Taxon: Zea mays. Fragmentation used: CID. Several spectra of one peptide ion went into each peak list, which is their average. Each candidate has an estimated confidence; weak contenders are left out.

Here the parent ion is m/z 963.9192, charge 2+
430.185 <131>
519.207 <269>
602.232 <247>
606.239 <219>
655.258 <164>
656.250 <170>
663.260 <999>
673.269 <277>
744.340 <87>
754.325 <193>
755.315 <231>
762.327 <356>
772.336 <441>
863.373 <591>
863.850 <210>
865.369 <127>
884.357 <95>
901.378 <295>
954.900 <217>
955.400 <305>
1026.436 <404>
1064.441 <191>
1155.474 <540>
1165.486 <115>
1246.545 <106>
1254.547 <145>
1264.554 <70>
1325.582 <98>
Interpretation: SLNDGDAVEYTVGSGN(deam)DGR
Confidence: 0.99
Other contenders: none
Molecular formula: C77H119N23O35; Monoisotopic mass: 1925.8239 Da; Intensity explained: 98%; Bond coverage: 11 of 18; Residues whose order the peaks leave open: S1-L2, N3-D4, G5-D6, G15-R19
Peak annotations: 519.207 (y5) | 606.239 (y6 +S) | 663.260 (y7 +G) | 762.327 (y8 +V) | 863.373 (y9 +T) | 1026.436 (y10 +Y) | 1155.474 (y11 +E) | 1254.547 (y12 +V) | 1325.582 (y13 +A) | 863.850 (y17++) | 430.185 (b4) | 602.232 (b6 +GD) | 673.269 (b7 +A) | 772.336 (b8 +V) | 901.378 (b9 +E) | 1064.441 (b10 +Y) | 1165.486 (b11 +T) | 1264.554 (b12 +V) | 655.258 (b7-H2O) | 656.250 (b7-NH3) | 754.325 (b8-H2O) | 755.315 (b8-NH3) | 884.357 (b9-NH3) | 1246.545 (b12-H2O) | 744.340 (a8) | 954.900 (precursor-H2O++) | 955.400 (precursor-NH3++)